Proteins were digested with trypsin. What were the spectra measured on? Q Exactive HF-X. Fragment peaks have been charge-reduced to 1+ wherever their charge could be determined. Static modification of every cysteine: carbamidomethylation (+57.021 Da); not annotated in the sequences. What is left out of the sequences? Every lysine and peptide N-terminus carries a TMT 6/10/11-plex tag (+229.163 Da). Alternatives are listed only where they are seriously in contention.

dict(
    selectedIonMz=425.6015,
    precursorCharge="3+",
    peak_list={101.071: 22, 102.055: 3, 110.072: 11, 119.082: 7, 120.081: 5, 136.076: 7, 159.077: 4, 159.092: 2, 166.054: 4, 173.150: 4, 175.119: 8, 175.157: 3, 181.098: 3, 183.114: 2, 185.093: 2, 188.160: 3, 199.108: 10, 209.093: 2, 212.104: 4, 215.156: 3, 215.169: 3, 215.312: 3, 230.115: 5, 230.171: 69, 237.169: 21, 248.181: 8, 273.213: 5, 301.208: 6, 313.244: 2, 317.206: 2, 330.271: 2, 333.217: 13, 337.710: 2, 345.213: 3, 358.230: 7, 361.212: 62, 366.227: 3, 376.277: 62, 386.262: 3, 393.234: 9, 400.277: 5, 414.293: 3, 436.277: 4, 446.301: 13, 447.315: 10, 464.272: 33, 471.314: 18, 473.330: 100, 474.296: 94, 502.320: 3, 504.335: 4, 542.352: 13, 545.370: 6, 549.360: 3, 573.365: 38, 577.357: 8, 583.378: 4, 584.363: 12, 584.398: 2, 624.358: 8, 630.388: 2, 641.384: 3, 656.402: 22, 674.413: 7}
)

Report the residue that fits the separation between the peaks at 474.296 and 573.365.
That is a gap of 99.069, so it matches valine (V) (residue mass 99.068).

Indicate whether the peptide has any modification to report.
Modifications to report: none.

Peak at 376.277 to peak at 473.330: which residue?
That is a gap of 97.053, so it matches proline (P) (residue mass 97.053).

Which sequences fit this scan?
MIVTQPK
P(correct): 98%

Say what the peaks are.
376.277: y1
473.330: y2
237.169: y2 2+
361.212: b1
474.296: b2
573.365: b3
674.413: b4
583.378: y3-H2O
584.363: y3-NH3
656.402: b4-H2O
333.217: a1
446.301: a2
545.370: a3
212.104: internal TQ-H2O
230.115: internal TQ
101.071: imm Q
230.171: intact tag